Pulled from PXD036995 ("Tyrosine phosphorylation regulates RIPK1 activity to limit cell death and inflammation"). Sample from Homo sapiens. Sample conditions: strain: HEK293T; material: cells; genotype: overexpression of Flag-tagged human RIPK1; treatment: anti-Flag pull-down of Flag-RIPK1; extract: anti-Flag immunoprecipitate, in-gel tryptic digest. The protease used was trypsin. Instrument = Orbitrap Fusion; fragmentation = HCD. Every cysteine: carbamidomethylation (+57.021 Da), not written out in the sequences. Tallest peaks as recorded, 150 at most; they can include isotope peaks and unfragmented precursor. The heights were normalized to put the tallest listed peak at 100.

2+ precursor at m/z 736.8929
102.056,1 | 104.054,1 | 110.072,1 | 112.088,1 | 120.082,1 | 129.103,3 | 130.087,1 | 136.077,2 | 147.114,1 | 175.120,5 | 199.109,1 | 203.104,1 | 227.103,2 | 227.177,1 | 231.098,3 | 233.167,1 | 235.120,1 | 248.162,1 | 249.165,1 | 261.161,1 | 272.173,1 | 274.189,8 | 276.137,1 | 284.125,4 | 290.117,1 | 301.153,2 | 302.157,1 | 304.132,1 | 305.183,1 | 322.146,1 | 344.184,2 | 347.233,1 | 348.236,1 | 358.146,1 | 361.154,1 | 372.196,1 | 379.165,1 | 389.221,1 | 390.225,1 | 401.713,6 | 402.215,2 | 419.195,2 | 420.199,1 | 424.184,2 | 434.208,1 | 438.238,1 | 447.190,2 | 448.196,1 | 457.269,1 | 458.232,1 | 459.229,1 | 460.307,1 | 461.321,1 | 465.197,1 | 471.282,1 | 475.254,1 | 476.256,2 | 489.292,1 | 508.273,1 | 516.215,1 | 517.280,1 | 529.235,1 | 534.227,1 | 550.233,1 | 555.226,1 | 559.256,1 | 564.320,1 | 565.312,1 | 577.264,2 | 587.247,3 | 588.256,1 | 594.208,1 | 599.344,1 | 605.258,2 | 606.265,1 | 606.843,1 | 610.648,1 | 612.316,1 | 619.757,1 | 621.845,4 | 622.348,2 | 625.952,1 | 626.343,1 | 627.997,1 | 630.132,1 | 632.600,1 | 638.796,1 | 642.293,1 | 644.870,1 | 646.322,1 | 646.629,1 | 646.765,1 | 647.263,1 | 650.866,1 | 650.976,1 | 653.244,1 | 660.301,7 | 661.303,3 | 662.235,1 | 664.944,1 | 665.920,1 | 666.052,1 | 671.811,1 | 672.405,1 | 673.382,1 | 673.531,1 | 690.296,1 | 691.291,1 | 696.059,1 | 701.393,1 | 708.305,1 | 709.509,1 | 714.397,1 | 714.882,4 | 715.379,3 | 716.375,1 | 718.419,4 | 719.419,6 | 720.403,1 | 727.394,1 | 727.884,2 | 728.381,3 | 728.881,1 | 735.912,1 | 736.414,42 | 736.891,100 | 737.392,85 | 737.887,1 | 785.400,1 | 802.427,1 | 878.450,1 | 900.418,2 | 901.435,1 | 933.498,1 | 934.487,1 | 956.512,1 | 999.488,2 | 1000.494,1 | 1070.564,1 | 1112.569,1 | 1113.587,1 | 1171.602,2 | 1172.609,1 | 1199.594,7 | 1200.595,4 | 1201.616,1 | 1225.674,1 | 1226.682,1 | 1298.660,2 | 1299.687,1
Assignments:
175.120	y_1
274.189	y_2
517.280	y_4
646.322	y_5
802.427	y_6
401.713	y_6²⁺
459.229	y_7²⁺
565.312	y_9²⁺
621.845	y_10²⁺
231.098	b_2
344.184	b_3
457.269	b_4
956.512	b_8
1070.564	b_9
1199.594	b_10
1298.660	b_11
785.400	y_6-NH3
900.418	y_7-NH3
999.488	y_8-NH3
1112.569	y_9-NH3
1225.674	y_10-NH3
203.104	a_2
1171.602	a_10
727.884	parent-H2O²⁺
728.381	parent-NH3²⁺
736.891	parent²⁺
102.056	E immonium
112.088	R-NH3 immonium
402.215	y_6²⁺ M+1
622.348	y_10²⁺ M+1
728.881	parent-NH3²⁺ M+1
737.392	parent²⁺ M+1
737.887	parent²⁺ M+2
1000.494	y_8-NH3 M+1
1172.609	a_10 M+1
1200.595	b_10 M+1
1226.682	y_10-NH3 M+1
Matches:
1) TELLVDRENEVR [0.99]
Calculated mass: 1471.7631 Da; Share of listed intensity explained: 62%; Bonds covered: 10 of 11; Measured neutral mass: 1471.771 Da; Stretches of unproven order: T1-E2